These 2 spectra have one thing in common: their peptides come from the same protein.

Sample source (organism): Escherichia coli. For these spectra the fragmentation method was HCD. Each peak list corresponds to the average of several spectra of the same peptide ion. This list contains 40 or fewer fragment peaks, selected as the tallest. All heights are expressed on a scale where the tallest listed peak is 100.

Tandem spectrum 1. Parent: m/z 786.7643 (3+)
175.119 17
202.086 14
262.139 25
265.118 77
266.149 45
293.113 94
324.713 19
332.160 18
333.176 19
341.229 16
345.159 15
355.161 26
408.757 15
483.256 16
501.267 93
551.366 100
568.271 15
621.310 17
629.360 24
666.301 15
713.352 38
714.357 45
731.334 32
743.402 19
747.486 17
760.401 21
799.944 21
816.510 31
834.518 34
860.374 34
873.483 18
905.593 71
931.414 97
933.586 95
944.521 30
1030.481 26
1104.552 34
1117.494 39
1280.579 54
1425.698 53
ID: RALPLPVSVPSHC[Carbamidomethyl]ALMKPAADK
How sure: 99%
What each peak is: b5 at 551.366 | b9 at 933.586 | y5 at 501.267 | a9 at 905.593 | y13 at 1425.698 | y13^2 at 713.352 | b8 at 834.518 | y10 at 1104.552 | b8-H2O at 816.510 | y9 at 944.521 | internal PAAD at 355.161 | y2 at 262.139 | y6 at 629.360 | y7 at 760.401 | b15^2 at 799.944 | b14^2 at 743.402 | b6^2 at 324.713 | y3 at 333.176 | y8 at 873.483 | b7 at 747.486 | y11^2 at 621.310 | y5-H2O at 483.256 | b3 at 341.229 | b8-H2O^2 at 408.757 | internal PSHC[Carbamidomethyl]AL at 666.301 | internal C[Carbamidomethyl]AL at 345.159

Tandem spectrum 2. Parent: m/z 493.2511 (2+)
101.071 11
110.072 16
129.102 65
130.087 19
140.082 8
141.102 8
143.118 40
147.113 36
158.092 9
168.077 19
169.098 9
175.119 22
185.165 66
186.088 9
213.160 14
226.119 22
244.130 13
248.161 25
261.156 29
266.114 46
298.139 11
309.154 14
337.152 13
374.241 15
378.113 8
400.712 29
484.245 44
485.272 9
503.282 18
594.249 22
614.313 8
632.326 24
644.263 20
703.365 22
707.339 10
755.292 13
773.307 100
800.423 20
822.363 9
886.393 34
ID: QGPAEELNK
How sure: 99%
What each peak is: y1-H2O at 129.102 | b3-NH3 at 266.114 | precursor-H2O^2 at 484.245 | y1 at 147.113 | y7^2 at 400.712 | y2 at 261.156 | y5 at 632.326 | b6-H2O at 594.249 | y6 at 703.365 | internal GPA at 226.119 | y7 at 800.423 | y1-NH3 at 130.087 | b2-H2O at 168.077 | y4 at 503.282 | y3 at 374.241 | y2-NH3 at 244.130 | b4-NH3 at 337.152 | internal PAE at 298.139 | a1 at 101.071 | b7-H2O at 707.339 | b2 at 186.088 | internal PA at 169.098 | b8-NH3 at 822.363 | a2 at 158.092 | y4-H2O at 485.272 | internal PA-CO at 141.102 | y5-H2O at 614.313

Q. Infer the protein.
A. Malonyl CoA-acyl carrier protein transacylase (fabD, P0AAI9).

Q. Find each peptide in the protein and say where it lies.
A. QGPAEELNK (50-58), RALPLPVSVPSHCALMKPAADK (190-211).

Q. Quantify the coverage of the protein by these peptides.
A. 31 of 309 residues covered (10%).